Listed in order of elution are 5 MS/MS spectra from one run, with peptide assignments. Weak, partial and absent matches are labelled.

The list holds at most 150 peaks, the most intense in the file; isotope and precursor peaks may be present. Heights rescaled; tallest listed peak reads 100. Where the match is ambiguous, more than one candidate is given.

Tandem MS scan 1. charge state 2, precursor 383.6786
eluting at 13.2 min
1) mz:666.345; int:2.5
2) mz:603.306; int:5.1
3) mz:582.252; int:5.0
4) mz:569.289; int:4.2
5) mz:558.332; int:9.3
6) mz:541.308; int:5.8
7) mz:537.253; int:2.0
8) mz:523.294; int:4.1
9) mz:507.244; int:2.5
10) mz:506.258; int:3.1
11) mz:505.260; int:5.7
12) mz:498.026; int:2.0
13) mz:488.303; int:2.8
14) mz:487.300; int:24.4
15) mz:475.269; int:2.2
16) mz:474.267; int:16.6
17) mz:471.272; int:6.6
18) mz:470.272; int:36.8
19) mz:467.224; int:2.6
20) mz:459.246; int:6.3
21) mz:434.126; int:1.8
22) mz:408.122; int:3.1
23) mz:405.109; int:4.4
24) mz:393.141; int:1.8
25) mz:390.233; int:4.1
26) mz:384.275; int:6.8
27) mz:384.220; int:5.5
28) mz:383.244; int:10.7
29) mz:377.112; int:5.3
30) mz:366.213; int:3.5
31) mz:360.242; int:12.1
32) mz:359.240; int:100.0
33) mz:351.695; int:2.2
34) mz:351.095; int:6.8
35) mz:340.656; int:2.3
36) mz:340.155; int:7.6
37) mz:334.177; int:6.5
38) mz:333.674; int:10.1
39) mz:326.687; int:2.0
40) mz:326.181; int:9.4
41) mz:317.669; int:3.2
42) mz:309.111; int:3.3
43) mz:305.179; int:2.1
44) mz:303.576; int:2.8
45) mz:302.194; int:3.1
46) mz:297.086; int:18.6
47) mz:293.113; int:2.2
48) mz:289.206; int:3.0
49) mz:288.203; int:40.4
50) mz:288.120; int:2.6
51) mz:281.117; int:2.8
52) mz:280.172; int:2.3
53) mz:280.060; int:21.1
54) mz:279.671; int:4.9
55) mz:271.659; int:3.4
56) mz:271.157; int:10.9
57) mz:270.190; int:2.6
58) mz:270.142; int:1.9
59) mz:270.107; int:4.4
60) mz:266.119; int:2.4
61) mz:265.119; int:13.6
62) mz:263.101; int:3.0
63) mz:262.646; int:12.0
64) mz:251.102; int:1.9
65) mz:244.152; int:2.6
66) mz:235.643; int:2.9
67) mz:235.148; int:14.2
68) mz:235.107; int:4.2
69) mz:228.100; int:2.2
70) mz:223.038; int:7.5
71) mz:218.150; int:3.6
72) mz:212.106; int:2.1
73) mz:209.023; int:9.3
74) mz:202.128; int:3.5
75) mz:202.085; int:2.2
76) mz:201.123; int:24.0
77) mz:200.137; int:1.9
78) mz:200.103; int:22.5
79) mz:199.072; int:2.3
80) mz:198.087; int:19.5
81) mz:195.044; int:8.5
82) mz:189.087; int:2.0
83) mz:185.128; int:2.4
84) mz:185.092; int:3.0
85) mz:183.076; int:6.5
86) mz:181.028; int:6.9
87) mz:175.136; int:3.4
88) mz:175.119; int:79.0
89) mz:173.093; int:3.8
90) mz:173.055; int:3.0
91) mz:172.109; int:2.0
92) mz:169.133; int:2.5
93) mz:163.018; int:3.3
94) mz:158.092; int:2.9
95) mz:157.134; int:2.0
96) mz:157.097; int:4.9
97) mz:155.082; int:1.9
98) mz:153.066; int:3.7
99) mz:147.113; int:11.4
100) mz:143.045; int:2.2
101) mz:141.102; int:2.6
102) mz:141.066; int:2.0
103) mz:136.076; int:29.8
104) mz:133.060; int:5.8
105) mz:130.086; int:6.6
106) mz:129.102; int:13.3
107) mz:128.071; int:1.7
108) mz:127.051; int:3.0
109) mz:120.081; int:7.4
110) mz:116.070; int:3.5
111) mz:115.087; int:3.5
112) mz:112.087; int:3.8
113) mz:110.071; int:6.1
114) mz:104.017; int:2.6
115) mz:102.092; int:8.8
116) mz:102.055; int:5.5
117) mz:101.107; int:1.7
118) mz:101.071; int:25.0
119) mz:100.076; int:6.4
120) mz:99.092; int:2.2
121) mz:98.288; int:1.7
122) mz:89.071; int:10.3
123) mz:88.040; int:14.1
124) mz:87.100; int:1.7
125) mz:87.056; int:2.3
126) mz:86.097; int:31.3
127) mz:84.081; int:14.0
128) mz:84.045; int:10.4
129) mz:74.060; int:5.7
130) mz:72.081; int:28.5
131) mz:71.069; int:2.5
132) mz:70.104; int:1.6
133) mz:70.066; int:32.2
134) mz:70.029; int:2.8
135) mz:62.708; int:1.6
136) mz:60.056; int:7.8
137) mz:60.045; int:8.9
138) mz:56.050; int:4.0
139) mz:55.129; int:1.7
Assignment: GC[Trioxidation]AQALR
Confidence: 90%
Elemental formula: C28H51N11O12S
Theoretical neutral mass: 765.3439 Da
Protein: Adenosylhomocysteinase (AHCY, Q3MHL4)
Protein positions: 227-233
Identified fragments:
84.045 immonium Q-NH3
86.097 immonium L/I
87.100 immonium L/I 13C
101.071 immonium Q
112.087 immonium R-NH3
158.092 y1-NH3+
175.119 y1+
181.028 a2+
209.023 b2+
235.643 y4-NH3++
244.152 y4++
270.190 y2-H2O+
271.157 y5-NH3++
271.659 y5-NH3++ 13C
279.671 y5++
280.060 b3+
280.172 y5++ 13C
288.203 y2+
289.206 y2+ 13C
351.095 int(C[Trioxidation]AQ)
359.240 y3+
360.242 y3+ 13C
408.122 b4+
470.272 y4-NH3+
471.272 y4-NH3+ 13C
487.300 y4+
488.303 y4+ 13C
541.308 y5-NH3+
558.332 y5+

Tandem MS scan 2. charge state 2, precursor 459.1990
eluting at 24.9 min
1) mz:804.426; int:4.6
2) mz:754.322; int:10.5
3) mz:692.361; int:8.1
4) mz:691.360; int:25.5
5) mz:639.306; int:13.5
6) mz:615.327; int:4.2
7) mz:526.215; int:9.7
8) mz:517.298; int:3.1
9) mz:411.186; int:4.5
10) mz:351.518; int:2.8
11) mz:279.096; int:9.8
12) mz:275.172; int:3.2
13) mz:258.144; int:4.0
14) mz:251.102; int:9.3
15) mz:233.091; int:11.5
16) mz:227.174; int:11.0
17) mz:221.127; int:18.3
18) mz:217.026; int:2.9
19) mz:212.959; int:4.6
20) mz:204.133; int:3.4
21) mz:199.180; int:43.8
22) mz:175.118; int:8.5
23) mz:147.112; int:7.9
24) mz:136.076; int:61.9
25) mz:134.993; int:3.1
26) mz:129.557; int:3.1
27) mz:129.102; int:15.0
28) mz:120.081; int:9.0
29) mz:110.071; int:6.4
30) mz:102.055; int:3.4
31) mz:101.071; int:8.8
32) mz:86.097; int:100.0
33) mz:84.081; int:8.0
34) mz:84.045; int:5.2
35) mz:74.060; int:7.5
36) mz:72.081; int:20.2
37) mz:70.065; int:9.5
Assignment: YDIDM[Dioxidation]TK
Confidence: 75%
Also possible: something else (25%)
Identified fragments:
74.060 immonium T
84.081 immonium K-NH3
86.097 immonium L/I
129.102 y1-H2O+
136.076 immonium Y
147.112 y1+
251.102 a2+
279.096 b2+
411.186 y3+
526.215 y4+
639.306 y5+
754.322 y6+

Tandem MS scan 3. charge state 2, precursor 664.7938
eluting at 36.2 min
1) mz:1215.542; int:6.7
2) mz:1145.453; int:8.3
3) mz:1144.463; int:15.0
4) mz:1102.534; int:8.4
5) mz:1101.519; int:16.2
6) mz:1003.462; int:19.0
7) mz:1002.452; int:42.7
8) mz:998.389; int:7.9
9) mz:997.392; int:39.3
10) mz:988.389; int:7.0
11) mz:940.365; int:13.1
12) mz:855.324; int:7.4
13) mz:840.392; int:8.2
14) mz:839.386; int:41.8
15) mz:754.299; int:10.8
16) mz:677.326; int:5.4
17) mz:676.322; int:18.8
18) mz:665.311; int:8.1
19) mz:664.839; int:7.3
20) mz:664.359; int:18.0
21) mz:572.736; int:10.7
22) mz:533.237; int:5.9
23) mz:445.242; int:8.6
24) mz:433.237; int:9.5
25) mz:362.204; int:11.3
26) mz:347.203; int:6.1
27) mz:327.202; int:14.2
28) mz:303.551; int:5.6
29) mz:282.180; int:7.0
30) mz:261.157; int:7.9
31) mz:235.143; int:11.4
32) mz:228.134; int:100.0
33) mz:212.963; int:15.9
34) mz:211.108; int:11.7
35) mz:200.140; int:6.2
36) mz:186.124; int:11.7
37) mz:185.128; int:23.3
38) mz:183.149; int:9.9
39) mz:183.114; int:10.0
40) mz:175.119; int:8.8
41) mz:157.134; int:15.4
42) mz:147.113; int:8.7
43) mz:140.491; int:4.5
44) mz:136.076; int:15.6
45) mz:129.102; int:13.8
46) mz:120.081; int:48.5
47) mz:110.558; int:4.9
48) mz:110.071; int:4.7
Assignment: IAFGGEM[Dioxidation]DEATR
Confidence: 85%
Also possible: something else (15%)
Elemental formula: C54H85N15O22S
Theoretical neutral mass: 1327.5714 Da
Protein: Aldehyde dehydrogenase family 3 member A2 (ALDH3A2, A0A3Q1LJ52)
Protein positions: 345-356
Identified fragments:
120.081 immonium F
157.134 a2+
175.119 y1+
185.128 b2+
347.203 y3+
572.736 y10++
754.299 y6+
940.365 y8+
997.392 y9+
998.389 y9+ 13C
1144.463 y10+

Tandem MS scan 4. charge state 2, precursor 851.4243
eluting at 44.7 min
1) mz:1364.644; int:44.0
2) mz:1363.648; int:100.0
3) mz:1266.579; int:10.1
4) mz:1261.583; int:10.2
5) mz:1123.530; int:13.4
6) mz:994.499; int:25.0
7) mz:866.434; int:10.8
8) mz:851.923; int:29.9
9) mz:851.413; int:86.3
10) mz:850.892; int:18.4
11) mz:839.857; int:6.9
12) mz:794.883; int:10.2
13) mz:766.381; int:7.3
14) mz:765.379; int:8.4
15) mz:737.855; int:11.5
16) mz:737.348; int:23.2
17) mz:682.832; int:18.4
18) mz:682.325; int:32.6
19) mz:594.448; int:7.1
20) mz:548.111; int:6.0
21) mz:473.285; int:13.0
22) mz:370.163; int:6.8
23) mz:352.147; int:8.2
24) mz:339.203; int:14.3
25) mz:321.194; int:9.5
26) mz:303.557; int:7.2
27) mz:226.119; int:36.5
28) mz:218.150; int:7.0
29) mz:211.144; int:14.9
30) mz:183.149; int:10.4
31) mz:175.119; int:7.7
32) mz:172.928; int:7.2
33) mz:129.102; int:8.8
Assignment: LPQPE[Methyl]EGATYEGIQR
Confidence: 90%
Elemental formula: C74H116N20O26
Theoretical neutral mass: 1700.8370 Da
Protein: 10-formyltetrahydrofolate dehydrogenase (ALDH1L1, E1BMG9)
Protein positions: 191-205
Identified fragments:
175.119 y1+
183.149 a2+
211.144 b2+
226.119 int(PQ)
321.194 b3-H2O+
339.203 b3+
370.163 int(PE[Methyl]E)
473.285 y4+
682.325 y12++
682.832 y12++ 13C
737.348 y13-H2O++
737.855 y13-H2O++ 13C
765.379 b7+
766.381 b7+ 13C
794.883 y14++
866.434 y7+
994.499 y9+
1123.530 y10+
1266.579 y11+
1363.648 y12+
1364.644 y12+ 13C

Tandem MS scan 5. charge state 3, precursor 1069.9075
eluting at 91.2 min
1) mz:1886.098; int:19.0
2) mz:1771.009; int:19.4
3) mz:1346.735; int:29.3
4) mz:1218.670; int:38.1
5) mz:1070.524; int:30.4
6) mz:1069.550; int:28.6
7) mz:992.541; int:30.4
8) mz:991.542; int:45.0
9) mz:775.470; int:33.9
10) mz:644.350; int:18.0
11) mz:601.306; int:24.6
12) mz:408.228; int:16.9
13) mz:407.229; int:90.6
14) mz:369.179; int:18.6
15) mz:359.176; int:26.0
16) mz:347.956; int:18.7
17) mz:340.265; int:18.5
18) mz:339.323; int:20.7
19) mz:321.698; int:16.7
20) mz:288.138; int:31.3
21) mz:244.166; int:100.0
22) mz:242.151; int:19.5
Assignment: IC[Propionamide]LAEAFLTADTVLNTLQNISEGLVVYPK at M+1
Confidence: 85%
Also possible: something else (15%)
Elemental formula: C145H236N34O45S
Theoretical neutral mass: 3205.6945 Da
Protein: Adenylosuccinate lyase (ADSL, A3KN12)
Protein positions: 345-373
Identified fragments:
242.151 int(LQ)
244.166 y2+
288.138 b2+
359.176 int(C[Propionamide]LA)
407.229 y3+
601.306 b5+
775.470 y7+
991.542 y9+
992.541 y9+ 13C
1218.670 y11+
1346.735 y12+

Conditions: This one is from Bos taurus. Sample details: strain: German Holstein; material: kidney cortex and medulla; medium: total mixed ration, 15% crude protein. Enzymatic digestion was performed using trypsin. What were the spectra measured on? Q Exactive HF.